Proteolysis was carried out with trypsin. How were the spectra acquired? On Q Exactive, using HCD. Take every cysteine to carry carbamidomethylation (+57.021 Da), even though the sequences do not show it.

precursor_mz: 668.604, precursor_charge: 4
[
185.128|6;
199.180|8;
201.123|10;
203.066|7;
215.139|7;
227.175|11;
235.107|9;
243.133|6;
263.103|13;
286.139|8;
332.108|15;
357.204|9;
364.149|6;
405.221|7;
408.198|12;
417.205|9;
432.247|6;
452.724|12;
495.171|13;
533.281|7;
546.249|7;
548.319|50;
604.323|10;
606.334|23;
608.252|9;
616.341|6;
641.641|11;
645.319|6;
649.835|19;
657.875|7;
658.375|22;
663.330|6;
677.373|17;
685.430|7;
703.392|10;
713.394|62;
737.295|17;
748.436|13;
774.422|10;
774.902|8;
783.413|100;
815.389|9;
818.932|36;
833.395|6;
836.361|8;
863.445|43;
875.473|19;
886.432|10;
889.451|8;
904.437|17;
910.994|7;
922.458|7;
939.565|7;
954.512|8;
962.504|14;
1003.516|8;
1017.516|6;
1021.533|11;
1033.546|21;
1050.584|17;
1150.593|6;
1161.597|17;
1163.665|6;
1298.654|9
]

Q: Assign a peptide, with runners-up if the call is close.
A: FDTVTVTSALAPAVHQAVGEAGFNLR (high, 99%)

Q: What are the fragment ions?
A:
internal AL	185.13
internal TV	201.12
a2	235.11
b2	263.10
internal VGE	286.14
b3	364.15
internal PAVHQ	533.28
b5-H2O	546.25
internal PAVHQA	604.32
y5	606.33
b6-H2O	645.32
y12^2	649.84
b6	663.33
y6	677.37
y21^3	703.39
y15-NH3^2	774.90
y15^2	783.41
y16^2	818.93
b8-H2O	833.40
y8	863.45
y17^2	875.47
b9-H2O	904.44
y18^2	910.99
b9	922.46
y19^2	954.51
y9	962.50
b10-H2O	1017.52
y10	1033.55
y11	1161.60
y12	1298.65

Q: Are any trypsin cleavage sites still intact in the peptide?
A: Zero missed sites.

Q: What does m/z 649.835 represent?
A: mz=649.835; ion=y12^2; description=the last 12 residues (HQAVGEAGFNLR), charge 2+